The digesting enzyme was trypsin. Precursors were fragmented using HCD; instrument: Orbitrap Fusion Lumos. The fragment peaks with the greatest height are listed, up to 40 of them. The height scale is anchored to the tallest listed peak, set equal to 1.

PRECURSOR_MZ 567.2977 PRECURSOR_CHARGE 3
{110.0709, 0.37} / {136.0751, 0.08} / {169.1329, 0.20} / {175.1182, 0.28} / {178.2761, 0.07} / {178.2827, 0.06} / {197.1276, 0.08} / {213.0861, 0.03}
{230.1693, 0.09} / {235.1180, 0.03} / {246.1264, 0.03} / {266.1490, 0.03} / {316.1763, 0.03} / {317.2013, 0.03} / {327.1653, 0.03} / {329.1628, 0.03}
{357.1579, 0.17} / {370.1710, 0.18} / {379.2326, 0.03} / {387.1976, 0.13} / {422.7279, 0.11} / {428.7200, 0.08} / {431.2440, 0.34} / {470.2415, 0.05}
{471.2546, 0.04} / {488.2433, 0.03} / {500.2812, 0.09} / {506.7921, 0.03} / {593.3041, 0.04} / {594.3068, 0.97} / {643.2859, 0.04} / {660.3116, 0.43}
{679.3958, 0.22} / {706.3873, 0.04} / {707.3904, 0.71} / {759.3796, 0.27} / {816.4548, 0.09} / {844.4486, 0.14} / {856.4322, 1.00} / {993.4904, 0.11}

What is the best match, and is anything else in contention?
(+229.16)-SNYIHPVC(+57.02)LPDR
Estimated confidence: 99%
Runners-up: nothing close

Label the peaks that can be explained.
175.1182 = y1 | 387.1976 = y3 | 500.2812 = y4 | 660.3116 = y5 | 759.3796 = y6 | 856.4322 = y7 | 428.7200 = y7 2+ | 993.4904 = y8 | 317.2013 = b1 | 431.2440 = b2 | 594.3068 = b3 | 707.3904 = b4 | 844.4486 = b5 | 422.7279 = b5 2+ | 471.2546 = b6 2+ | 370.1710 = y3-NH3 | 643.2859 = y5-NH3 | 488.2433 = y8-H2O 2+ | 679.3958 = a4 | 816.4548 = a5 | 169.1329 = int(PV-CO) | 197.1276 = int(PV) | 213.0861 = int(PD) | 235.1180 = int(HP) | 357.1579 = int(PVC(+57.02)) | 470.2415 = int(PVC(+57.02)L) | 110.0709 = imm. H | 136.0751 = imm. Y | 230.1693 = intact tag

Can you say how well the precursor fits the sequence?
The expected m/z is 567.2978, making the error -0.1 ppm.

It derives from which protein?
Prothrombin (F2, A0A8C0PX10, Canis lupus), residues 474 to 485.

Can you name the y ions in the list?
y1, y3, y4, y5, y6, y7 and y8.